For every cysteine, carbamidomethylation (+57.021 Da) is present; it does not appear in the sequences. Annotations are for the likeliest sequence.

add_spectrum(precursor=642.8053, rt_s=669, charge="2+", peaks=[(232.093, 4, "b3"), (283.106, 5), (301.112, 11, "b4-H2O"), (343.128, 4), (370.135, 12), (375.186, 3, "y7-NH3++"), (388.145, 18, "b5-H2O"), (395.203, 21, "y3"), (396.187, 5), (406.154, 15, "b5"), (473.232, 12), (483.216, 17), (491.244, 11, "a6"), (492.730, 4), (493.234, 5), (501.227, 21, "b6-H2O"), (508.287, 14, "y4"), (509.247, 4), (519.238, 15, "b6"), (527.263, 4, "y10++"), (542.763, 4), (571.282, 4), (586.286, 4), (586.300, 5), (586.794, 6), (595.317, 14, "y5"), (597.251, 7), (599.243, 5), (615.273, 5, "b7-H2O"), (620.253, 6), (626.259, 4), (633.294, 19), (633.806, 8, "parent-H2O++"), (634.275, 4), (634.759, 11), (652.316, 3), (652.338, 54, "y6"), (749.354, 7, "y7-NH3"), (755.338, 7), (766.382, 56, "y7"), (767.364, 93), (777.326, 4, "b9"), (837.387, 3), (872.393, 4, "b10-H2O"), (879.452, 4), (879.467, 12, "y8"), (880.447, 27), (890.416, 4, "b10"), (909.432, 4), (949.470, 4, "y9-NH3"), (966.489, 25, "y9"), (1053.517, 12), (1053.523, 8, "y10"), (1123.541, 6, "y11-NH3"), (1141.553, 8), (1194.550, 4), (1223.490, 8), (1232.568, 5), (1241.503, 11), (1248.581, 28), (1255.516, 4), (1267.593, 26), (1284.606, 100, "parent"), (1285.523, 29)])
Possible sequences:
* SGSSSINGSIGYR	90%
PTMs: none
Elemental formula: C52H85N17O21
Precursor error: -11.3 ppm
Intensity explained: 52%
Bond coverage: 8 of 12
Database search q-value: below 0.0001
Protein: Outer membrane autotransporter barrel domain protein (Amuc_1537, B2ULH1)
Location: 3137-3149
Taxon: Akkermansia muciniphila
Precursor neutral mass: 1283.596 Da

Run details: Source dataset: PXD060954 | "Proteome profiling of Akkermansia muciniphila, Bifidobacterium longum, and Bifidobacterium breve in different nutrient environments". Taxon: Akkermansia muciniphila ATCC BAA-835. The study asks how glycans shape growth and protein expression of Akkermansia muciniphila, Bifidobacterium breve and Bifidobacterium longum in monoculture and pairwise co-culture. Cultures were grown anaerobically for 24 h in BHI base medium alone or with glucose + N-acetylglucosamine, mucin or arabinoxylan, with three biological replicates each, and analysed by label-free proteomics. Conditions of this sample: strain: ATCC BAA-835; treatment: monoculture; medium: BHI base medium; material: cell pellet; time: 24 h. Digest: trypsin. Instrument = timsTOF Pro.